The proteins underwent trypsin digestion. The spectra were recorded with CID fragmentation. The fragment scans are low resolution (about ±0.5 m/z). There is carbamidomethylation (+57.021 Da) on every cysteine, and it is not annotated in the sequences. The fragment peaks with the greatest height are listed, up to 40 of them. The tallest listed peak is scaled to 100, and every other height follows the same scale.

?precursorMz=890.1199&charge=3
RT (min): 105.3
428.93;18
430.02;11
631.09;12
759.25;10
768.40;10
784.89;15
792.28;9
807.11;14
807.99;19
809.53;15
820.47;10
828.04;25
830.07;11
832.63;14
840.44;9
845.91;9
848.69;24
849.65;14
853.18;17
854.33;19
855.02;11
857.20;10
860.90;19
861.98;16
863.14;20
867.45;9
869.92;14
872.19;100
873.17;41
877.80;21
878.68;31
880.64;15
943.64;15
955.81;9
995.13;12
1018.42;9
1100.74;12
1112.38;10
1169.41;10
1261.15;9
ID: VATSFATGISDVAEAYAAAIQNALADK (probable, 90%)
PTMs: none | Calculated monoisotopic mass: 2667.3392 Da | Bond coverage: 8 of 26 | Order not fixed by the main ion series: V1-S10, D11-Y16, N22-A23, L24-K27
Explained peaks: y6 (631.09), y7 (759.25), b16^2 (792.28), b17^2 (828.04), y8-H2O or b18-H2O^2 (854.33), y17^2 (867.45), y8 (872.19), y8 M+1 (873.17), y9 (943.64), b20^2 (955.81), b23^2 (1112.38)